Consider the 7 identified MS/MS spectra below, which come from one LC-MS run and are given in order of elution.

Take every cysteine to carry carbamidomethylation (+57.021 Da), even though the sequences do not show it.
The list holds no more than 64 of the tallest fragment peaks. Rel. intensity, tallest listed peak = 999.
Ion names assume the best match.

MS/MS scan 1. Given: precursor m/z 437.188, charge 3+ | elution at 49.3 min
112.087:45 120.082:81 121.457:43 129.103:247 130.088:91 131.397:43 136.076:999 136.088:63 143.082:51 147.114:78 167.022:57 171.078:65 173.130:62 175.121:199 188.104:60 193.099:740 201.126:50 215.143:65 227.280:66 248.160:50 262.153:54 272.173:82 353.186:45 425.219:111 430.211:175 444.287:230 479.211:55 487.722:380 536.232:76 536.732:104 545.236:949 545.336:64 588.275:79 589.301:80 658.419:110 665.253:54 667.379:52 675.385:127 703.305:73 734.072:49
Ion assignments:
175.121 y1 +R
262.153 y2 +S
425.219 y3 +Y
588.275 y4 +Y
703.305 y5 +D
430.211 y6^2 +R
487.722 y7^2 +D
545.236 y8^2 +D
479.211 y7-NH3^2
536.232 y8-H2O^2
536.732 y8-NH3^2
193.099 a2
112.087 imm(R-NH3)
136.076 imm(Y)
Likeliest peptide: GYDDRDYYSR 99%
Modifications: none; Explained intensity: 66%; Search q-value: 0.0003; Neutral mass: 1308.542 Da; Order not fixed by the main ion series: G1-Y2

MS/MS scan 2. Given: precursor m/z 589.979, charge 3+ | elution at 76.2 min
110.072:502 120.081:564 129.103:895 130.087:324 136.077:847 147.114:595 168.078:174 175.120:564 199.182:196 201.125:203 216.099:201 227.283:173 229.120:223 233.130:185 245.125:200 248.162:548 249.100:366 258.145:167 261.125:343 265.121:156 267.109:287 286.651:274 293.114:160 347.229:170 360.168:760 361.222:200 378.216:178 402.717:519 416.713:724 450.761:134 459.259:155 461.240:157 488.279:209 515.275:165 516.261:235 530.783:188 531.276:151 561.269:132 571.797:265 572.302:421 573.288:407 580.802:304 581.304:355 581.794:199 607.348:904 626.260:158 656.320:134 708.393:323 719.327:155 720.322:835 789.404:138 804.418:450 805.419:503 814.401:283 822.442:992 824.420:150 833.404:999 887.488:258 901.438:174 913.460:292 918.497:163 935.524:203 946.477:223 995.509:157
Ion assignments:
147.114 y1 +K
248.162 y2 +T
347.229 y3 +V
607.348 y5 +PY
708.393 y6 +T
822.442 y7 +N
935.524 y8 +I
516.261 b5
573.288 b6 +G
720.322 b7 +M[+15.9949]
833.404 b8 +L
946.477 b9 +I
581.304 b11^2 +NT
129.103 y1-H2O
130.087 y1-NH3
804.418 y7-H2O
805.419 y7-NH3
402.717 y7-H2O^2
918.497 y8-NH3
459.259 y8-H2O^2
656.320 b7-CH4SO
201.125 internal VT
216.099 internal NT
233.130 internal PY-CO
261.125 internal PY
461.240 internal TPYV
110.072 imm(H)
136.077 imm(Y)
Likeliest peptide: [-17.0265]-QGPLHGM[+15.9949]LINTPYVTK 99%
Modifications: cyclisation to pyroglutamate on the N-terminus and oxidation on M7; Explained intensity: 57%; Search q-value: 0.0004; Neutral mass: 1766.915 Da; Order not fixed by the main ion series: Q1-H5, P12-Y13

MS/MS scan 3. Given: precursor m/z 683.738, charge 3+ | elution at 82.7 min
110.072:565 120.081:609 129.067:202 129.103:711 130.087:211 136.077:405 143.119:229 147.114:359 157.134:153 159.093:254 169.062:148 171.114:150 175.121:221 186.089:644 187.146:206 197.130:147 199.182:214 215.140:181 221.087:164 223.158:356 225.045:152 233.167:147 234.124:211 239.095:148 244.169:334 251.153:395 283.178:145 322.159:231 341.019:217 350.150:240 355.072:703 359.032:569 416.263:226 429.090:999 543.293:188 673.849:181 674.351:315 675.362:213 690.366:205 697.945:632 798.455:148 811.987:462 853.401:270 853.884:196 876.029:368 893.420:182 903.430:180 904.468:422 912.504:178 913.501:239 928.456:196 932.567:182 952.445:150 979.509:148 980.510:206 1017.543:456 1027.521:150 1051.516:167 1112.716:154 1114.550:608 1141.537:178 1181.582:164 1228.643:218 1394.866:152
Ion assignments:
147.114 y1 +K
1112.716 y11
1394.866 y14 +PGK
697.945 y14^2
811.987 y16^2 +PM
876.029 y18^2 +GA
932.567 y19^2 +I
186.089 b2 +GQ
129.103 y1-H2O
130.087 y1-NH3
169.062 b2-NH3
Likeliest peptide: GQIGAPMPGKVIDIKVVAGAK 90%
Modifications: none; Explained intensity: 22%; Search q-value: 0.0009; Neutral mass: 2048.192 Da; Order not fixed by the main ion series: G1-Q2, G4-A5, P6-M7, P8-K10, V11-A20

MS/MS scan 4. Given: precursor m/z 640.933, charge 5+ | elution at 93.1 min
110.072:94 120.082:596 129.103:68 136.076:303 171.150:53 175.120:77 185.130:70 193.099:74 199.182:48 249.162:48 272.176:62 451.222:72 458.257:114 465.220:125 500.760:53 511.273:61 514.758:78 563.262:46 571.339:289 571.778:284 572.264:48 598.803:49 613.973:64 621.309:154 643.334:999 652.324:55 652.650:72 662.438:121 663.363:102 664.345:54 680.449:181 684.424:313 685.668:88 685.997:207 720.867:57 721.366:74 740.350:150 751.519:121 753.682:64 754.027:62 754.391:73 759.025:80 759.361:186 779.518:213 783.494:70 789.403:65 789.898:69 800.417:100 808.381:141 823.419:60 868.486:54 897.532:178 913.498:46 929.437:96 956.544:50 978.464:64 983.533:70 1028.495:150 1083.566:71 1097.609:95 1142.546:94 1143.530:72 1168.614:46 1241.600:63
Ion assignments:
175.120 y1 +R
663.363 y5
800.417 y6 +H
913.498 y7 +I
720.867 y12^2
789.403 y13^2 +H
685.668 y17^3
759.025 y19^3 +GY
680.449 b6
779.518 b7 +V
662.438 b6-H2O
199.182 a2
110.072 imm(H)
120.082 imm(F)
136.076 imm(Y)
685.997 y17^3 M+1
721.366 y12^2 M+1
759.361 y19^3 M+1
789.898 y13^2 M+1
Likeliest peptide: IIRPLSVFGYTDNFHGGHFEIHFNQVR 90%
Modifications: none; Explained intensity: 34%; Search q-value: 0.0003; Neutral mass: 3199.629 Da; Order not fixed by the main ion series: I1-S6, G9-Y10, T11-F14, G16-E20, F23-V26

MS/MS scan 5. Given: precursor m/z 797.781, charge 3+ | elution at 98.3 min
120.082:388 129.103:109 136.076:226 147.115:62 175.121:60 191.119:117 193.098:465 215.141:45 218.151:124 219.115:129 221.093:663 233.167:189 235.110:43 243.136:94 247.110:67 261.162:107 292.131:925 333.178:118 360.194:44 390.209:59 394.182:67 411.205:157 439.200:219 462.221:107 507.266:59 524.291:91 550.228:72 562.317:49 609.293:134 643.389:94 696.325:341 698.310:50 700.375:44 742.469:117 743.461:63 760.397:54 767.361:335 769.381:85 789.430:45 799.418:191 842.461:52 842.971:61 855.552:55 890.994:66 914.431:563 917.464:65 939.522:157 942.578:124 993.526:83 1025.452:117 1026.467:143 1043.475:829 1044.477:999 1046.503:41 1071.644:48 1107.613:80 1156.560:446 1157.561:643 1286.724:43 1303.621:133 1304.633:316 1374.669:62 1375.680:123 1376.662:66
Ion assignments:
175.121 y1 +R
643.389 y5
742.469 y6 +V
855.552 y7 +I
942.578 y8 +S
993.526 b8
760.397 b13-NH3^2
120.082 imm(F)
Likeliest peptide: KADREVFFINTQSIVQLVQR 90%
Modifications: none; Explained intensity: 8%; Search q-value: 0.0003; Neutral mass: 2390.321 Da; Order not fixed by the main ion series: K1-F8, I9-Q12, Q16-Q19
Further peaks fit a co-eluting peptide: GYAFIEFASFEDAK, 2+, precursor 797.88. Ions: y1 147.115, y2 218.151, b2 221.093, b3 292.131, y3 333.178, b4 439.200, y5 609.293, y6 696.325, y7 767.361, y8 914.431, y9 1043.475, y10 1156.560, y12 1374.669

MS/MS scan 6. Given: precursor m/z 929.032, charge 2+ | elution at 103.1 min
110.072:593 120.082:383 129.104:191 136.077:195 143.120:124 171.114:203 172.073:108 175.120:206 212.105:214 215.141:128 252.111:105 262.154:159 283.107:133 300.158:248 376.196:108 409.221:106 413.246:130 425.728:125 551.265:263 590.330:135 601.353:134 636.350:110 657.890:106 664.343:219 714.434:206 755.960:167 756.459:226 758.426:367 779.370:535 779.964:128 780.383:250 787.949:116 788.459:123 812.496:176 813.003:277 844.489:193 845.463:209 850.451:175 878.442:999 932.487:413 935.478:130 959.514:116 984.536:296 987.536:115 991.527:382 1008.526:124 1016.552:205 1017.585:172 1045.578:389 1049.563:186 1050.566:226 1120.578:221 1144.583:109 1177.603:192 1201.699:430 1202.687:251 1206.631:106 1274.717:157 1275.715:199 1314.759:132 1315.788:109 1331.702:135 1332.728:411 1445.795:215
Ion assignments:
175.120 y1 +R
1049.563 y8
1274.717 y10 +PK
171.114 b2 +GL
300.158 b3 +E
413.246 b4 +I
935.478 y7-NH3
143.120 a2
120.082 imm(F)
1050.566 y8 M+1
1275.715 y10 M+1
Likeliest peptide: GLEILGPKPTFWPVFR 90%
Modifications: none; Explained intensity: 16%; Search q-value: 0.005; Neutral mass: 1856.049 Da; Order not fixed by the main ion series: G1-L2, L5-G6, P7-K8, P9-F15

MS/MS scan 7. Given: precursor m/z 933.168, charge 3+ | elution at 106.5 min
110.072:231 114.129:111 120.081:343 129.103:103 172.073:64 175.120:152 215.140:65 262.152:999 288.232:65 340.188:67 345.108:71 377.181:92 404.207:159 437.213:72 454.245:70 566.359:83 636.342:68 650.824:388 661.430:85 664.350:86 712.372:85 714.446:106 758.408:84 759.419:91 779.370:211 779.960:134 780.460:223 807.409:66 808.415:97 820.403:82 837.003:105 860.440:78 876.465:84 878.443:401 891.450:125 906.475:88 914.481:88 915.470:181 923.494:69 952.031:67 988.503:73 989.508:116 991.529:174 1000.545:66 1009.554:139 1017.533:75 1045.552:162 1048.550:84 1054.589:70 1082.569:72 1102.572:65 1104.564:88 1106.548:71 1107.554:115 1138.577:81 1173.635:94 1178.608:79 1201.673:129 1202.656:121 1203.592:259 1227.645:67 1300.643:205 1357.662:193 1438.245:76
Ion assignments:
820.403 y7
891.450 y8 +A
1106.548 y10 +SQ
1203.592 y11 +P
1300.643 y12 +P
650.824 y12^2
1357.662 y13 +G
340.188 b3 +LPE
566.359 b5 +LL
129.103 y1-H2O
661.430 b6-H2O
120.081 imm(F)
Likeliest peptide: LPELLLKNGIAFMGPPSQAMWALGDK 90%
Modifications: none; Explained intensity: 24%; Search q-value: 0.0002; Neutral mass: 2796.482 Da; Order not fixed by the main ion series: L1-E3, L6-M13, S17-Q18, M20-K26

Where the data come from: The sample analysed here came from Homo sapiens. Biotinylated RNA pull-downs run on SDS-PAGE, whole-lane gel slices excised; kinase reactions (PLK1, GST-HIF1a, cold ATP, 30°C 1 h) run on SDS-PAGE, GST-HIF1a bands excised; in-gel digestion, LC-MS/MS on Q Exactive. Digestion of the proteins employed trypsin. The instrument was Q Exactive, and the fragmentation method was HCD.